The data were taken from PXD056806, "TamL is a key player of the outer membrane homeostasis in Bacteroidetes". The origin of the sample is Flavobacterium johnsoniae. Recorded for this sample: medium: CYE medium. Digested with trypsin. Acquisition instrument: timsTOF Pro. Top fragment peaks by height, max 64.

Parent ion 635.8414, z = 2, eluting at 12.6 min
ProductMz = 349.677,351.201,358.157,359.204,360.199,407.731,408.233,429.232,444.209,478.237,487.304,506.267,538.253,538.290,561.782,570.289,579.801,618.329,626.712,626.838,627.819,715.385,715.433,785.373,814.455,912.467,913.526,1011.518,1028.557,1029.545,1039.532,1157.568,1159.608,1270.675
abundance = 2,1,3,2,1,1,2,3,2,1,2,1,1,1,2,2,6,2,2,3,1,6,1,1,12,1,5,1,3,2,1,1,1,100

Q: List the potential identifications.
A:
- IEDVVNNKPSR: 0.99

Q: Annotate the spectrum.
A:
y(3): 359.204
y(4): 487.304
y(6): 715.385
y(7): 814.455
y(7)(2+): 407.731
y(8): 913.526
y(9): 1028.557
y(10): 1157.568
b(3): 358.157
b(8): 912.467
y(6)-NH3(2+): 349.677
y(9)-NH3: 1011.518
y(9)-NH3(2+): 506.267
y(10)-H2O(2+): 570.289
b(5)-H2O: 538.290
precursor-H2O(2+): 626.838
precursor: 1270.675

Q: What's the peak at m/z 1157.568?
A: At m/z 1157.568: y(10), corresponding to the last 10 residues (EDVVNNKPSR), charge 1+.

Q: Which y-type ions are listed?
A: y3, y4, y6, y7, y8, y9 and y10.

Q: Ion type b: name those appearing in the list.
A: b3 and b8.